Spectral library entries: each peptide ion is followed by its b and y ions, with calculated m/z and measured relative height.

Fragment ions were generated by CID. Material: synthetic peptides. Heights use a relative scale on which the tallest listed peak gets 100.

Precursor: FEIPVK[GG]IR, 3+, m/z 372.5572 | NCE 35
1. 175.119=10 (y1)
2. 265.674=37 (y3^2+)
3. 277.118=64 (b2)
4. 288.203=80 (y2)
5. 315.208=10 (y4^2+)
6. 363.735=100 (y5^2+)
7. 390.202=29 (b3)
8. 414.734=20 (b6^2+)
9. 420.277=77 (y6^2+)
10. 484.798=4 (y7^2+)
11. 487.255=31 (b4)
12. 530.341=55 (y3)
13. 586.324=17 (b5)
14. 629.409=3 (y4)
15. 726.462=3 (y5)

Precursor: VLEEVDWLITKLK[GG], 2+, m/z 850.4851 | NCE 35
1. 261.156=32 (y1)
2. 342.202=4 (b3)
3. 374.240=37 (y2)
4. 415.279=3 (y6^2+)
5. 471.245=15 (b4)
6. 502.335=39 (y3)
7. 508.319=1 (y7^2+)
8. 570.313=14 (b5)
9. 603.382=100 (y4)
10. 615.366=2 (y9^2+)
11. 663.869=4 (b11^2+)
12. 679.888=5 (y10^2+)
13. 685.340=32 (b6)
14. 716.466=99 (y5)
15. 720.411=2 (b12^2+)
16. 744.409=25 (y11^2+)
17. 800.951=9 (y12^2+)
18. 829.551=60 (y6)
19. 871.420=19 (b7)
20. 984.504=44 (b8)
21. 1015.630=44 (y7)
22. 1097.588=39 (b9)
23. 1130.657=40 (y8)
24. 1198.635=16 (b10)
25. 1229.725=10 (y9)
26. 1326.730=16 (b11)
27. 1358.768=4 (y10)
28. 1439.814=65 (b12)
29. 1487.810=3 (y11)

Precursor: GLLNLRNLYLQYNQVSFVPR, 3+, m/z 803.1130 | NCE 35
1. 272.172=26 (y2)
2. 371.240=22 (y3)
3. 473.759=1 (y8^2+)
4. 518.309=15 (y4)
5. 529.311=4 (b9^2+)
6. 555.291=6 (y9^2+)
7. 585.853=6 (b10^2+)
8. 605.341=34 (y5)
9. 619.320=6 (y10^2+)
10. 649.883=17 (b11^2+)
11. 667.425=5 (b6)
12. 675.862=6 (y11^2+)
13. 704.409=17 (y6)
14. 731.414=16 (b12^2+)
15. 757.394=5 (y12^2+)
16. 781.468=3 (b7)
17. 788.436=12 (b13^2+)
18. 832.468=7 (y7)
19. 852.465=24 (b14^2+)
20. 894.552=11 (b8)
21. 901.999=44 (b15^2+)
22. 945.515=13 (b16^2+)
23. 946.510=22 (y8)
24. 1005.550=3 (y16^2+)
25. 1019.049=37 (b17^2+)
26. 1057.615=7 (b9)
27. 1062.571=3 (y17^2+)
28. 1068.584=100 (b18^2+)
29. 1109.574=14 (y9)
30. 1117.110=2 (b19^2+)
31. 1170.699=7 (b10)
32. 1237.632=4 (y10)
33. 1298.758=5 (b11)
34. 1461.821=2 (b12)

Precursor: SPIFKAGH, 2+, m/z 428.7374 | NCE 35
1. 156.077=3 (y1)
2. 185.092=8 (b2)
3. 280.153=9 (y5^2+)
4. 284.135=5 (y3)
5. 298.176=8 (b3)
6. 336.695=27 (y6^2+)
7. 351.203=100 (b7^2+)
8. 385.221=52 (y7^2+)
9. 412.230=18 (y4)
10. 445.245=3 (b4)
11. 559.299=44 (y5)
12. 573.340=1 (b5)
13. 644.377=2 (b6)
14. 672.383=21 (y6)
15. 701.398=7 (b7)

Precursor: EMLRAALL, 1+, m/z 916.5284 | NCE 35
1. 374.174=2 (b3)
2. 387.260=2 (y4)
3. 530.276=32 (b4)
4. 543.361=7 (y5)
5. 601.313=14 (b5)
6. 656.445=16 (y6)
7. 672.350=23 (b6)
8. 785.434=100 (b7)
9. 787.486=77 (y7)

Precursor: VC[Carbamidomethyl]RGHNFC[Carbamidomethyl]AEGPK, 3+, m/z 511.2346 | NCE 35
1. 147.113=1 (y1)
2. 244.166=6 (y2)
3. 251.137=1 (y5^2+)
4. 260.106=3 (b2)
5. 301.187=54 (y3)
6. 305.648=33 (b5^2+)
7. 331.152=5 (y6^2+)
8. 362.669=70 (b6^2+)
9. 404.687=14 (y7^2+)
10. 416.207=5 (b3)
11. 430.230=10 (y4)
12. 436.203=58 (b7^2+)
13. 461.708=21 (y8^2+)
14. 473.229=10 (b4)
15. 501.267=40 (y5)
16. 516.219=4 (b8^2+)
17. 530.237=4 (y9^2+)
18. 551.737=13 (b9^2+)
19. 558.748=4 (y10^2+)
20. 610.288=61 (b5)
21. 616.258=61 (b10^2+)
22. 636.799=36 (y11^2+)
23. 644.769=31 (b11^2+)
24. 661.297=100 (y6)
25. 693.296=11 (b12^2+)
26. 716.814=57 (y12^2+)
27. 724.331=12 (b6)
28. 808.366=49 (y7)
29. 871.399=7 (b7)
30. 922.409=23 (y8)

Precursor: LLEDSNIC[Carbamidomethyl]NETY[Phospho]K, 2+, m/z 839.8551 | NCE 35
1. 356.218=9 (b3)
2. 390.142=22 (y2)
3. 447.657=6 (y6^2+)
4. 471.245=16 (b4)
5. 491.190=35 (y3)
6. 504.199=4 (y7^2+)
7. 558.277=13 (b5)
8. 561.220=11 (y8^2+)
9. 604.736=13 (y9^2+)
10. 620.233=19 (y4)
11. 662.250=6 (y10^2+)
12. 672.320=27 (b6)
13. 726.771=65 (y11^2+)
14. 734.276=37 (y5)
15. 783.313=38 (y12^2+)
16. 785.404=65 (b7)
17. 894.306=100 (y6)
18. 945.435=13 (b8)
19. 1007.390=65 (y7)
20. 1059.478=16 (b9)
21. 1121.433=44 (y8)
22. 1188.520=25 (b10)
23. 1208.465=51 (y9)
24. 1289.568=11 (b11)
25. 1323.492=58 (y10)
26. 1452.535=24 (y11)
27. 1532.597=10 (b12)

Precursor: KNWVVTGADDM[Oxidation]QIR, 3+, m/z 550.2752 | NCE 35
1. 175.119=26 (y1)
2. 215.116=2 (b3^2+)
3. 243.145=6 (b2)
4. 282.152=5 (y4^2+)
5. 288.203=16 (y2)
6. 314.184=6 (b5^2+)
7. 339.666=16 (y5^2+)
8. 364.708=7 (b6^2+)
9. 393.219=15 (b7^2+)
10. 397.179=28 (y6^2+)
11. 416.262=17 (y3)
12. 429.224=31 (b3)
13. 432.698=13 (y7^2+)
14. 461.208=32 (y8^2+)
15. 486.251=34 (b9^2+)
16. 511.732=47 (y9^2+)
17. 528.293=34 (b4)
18. 543.764=43 (b10^2+)
19. 561.266=11 (y10^2+)
20. 563.297=16 (y4)
21. 610.801=11 (y11^2+)
22. 617.282=20 (b11^2+)
23. 627.361=30 (b5)
24. 678.324=35 (y5)
25. 681.311=26 (b12^2+)
26. 703.840=13 (y12^2+)
27. 728.409=37 (b6)
28. 737.853=100 (b13^2+)
29. 760.862=6 (y13^2+)
30. 785.430=15 (b7)
31. 793.351=41 (y6)
32. 856.468=17 (b8)
33. 864.388=3 (y7)
34. 921.409=5 (y8)
35. 971.495=5 (b9)
36. 1022.457=2 (y9)
37. 1086.521=1 (b10)

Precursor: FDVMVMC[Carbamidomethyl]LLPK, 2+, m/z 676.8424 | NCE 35
1. 244.166=36 (y2)
2. 263.103=8 (b2)
3. 357.250=28 (y3)
4. 362.171=19 (b3)
5. 470.334=6 (y4)
6. 493.212=14 (b4)
7. 545.795=14 (y9^2+)
8. 592.280=36 (b5)
9. 630.364=27 (y5)
10. 723.320=15 (b6)
11. 761.405=81 (y6)
12. 860.473=49 (y7)
13. 883.351=5 (b7)
14. 991.514=42 (y8)
15. 996.435=36 (b8)
16. 1090.582=15 (y9)
17. 1109.519=100 (b9)
18. 1205.609=2 (y10)
19. 1206.572=3 (b10)